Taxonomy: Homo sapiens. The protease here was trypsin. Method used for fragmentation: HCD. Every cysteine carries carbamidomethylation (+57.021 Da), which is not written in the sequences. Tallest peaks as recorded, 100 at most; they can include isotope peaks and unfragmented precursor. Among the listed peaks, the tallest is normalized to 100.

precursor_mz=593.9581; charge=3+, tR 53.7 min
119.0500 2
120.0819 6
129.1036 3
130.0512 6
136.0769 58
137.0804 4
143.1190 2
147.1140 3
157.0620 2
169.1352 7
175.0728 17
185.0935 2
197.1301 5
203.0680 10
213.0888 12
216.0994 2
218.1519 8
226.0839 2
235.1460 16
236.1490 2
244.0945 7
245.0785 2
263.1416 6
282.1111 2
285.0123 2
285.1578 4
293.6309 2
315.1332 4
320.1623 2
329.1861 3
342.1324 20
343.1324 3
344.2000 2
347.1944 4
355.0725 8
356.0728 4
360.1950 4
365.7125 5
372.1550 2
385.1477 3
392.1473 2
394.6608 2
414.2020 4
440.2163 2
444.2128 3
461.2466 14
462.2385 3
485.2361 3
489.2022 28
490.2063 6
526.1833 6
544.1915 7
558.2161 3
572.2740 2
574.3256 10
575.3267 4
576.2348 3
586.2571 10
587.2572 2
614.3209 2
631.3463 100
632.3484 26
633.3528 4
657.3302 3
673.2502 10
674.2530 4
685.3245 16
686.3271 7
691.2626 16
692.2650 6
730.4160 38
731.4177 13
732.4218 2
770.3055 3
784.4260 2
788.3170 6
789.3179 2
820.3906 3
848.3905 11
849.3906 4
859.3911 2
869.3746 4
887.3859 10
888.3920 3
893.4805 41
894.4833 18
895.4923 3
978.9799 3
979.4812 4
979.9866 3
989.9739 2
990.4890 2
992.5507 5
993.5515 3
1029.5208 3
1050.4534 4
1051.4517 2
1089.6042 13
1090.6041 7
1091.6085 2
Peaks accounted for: 147.1140 y(1), 218.1519 y(2), 347.1944 y(3), 574.3256 y(5), 631.3463 y(6), 730.4160 y(7), 365.7125 y(7)++, 893.4805 y(8), 992.5507 y(9), 1089.6042 y(10), 203.0680 b(2), 544.1915 b(5), 691.2626 b(6), 788.3170 b(7), 887.3859 b(8), 1050.4534 b(9), 129.1036 y(1)-H2O, 329.1861 y(3)-H2O, 444.2128 y(4)-NH3, 614.3209 y(6)-NH3, 282.1111 b(3)-H2O, 526.1833 b(5)-H2O, 673.2502 b(6)-H2O, 770.3055 b(7)-H2O, 869.3746 b(8)-H2O, 175.0728 a(2), 859.3911 a(8), 169.1352 int(PV-CO), 185.0935 int(SP), 197.1301 int(PV), 213.0888 int(PD), 216.0994 int(NE-CO), 226.0839 int(NE-H2O), 235.1460 int(VY-CO), 244.0945 int(NE), 245.0785 int(DE), 263.1416 int(VY), 285.1578 int(GIN), 315.1332 int(NEA), 320.1623 int(YVG), 342.1324 int(PDE), 344.2000 int(FPV), 360.1950 int(PVY), 392.1473 int(DEF), 414.2020 int(GINE), 489.2022 int(PDEF), 586.2571 int(PDEFP), 685.3245 int(PDEFPV), 120.0819 immonium F, 136.0769 immonium Y, 137.0804 immonium Y isotope, 236.1490 int(VY-CO) isotope, 343.1324 int(PDE) isotope, 490.2063 int(PDEF) isotope, 575.3267 y(5) isotope, 587.2572 int(PDEFP) isotope, 632.3484 y(6) isotope, 633.3528 y(6) 2nd isotope, 674.2530 b(6)-H2O isotope, 686.3271 int(PDEFPV) isotope, 692.2650 b(6) isotope, 731.4177 y(7) isotope, 732.4218 y(7) 2nd isotope, 789.3179 b(7) isotope, 888.3920 b(8) isotope, 894.4833 y(8) isotope, 895.4923 y(8) 2nd isotope, 993.5515 y(9) isotope, 1051.4517 b(9) isotope, 1090.6041 y(10) isotope, 1091.6085 y(10) 2nd isotope
Leading candidate: DSPDEFPVYVGINEAK (prob. 99%)
Mods: none | Error: +9.1 ppm | Bond coverage: 11 of 15 | Source protein: Histone PARylation factor 1 (HPF1, Q9NWY4) | Protein's organism: Homo sapiens | Neutral mass: 1778.852 Da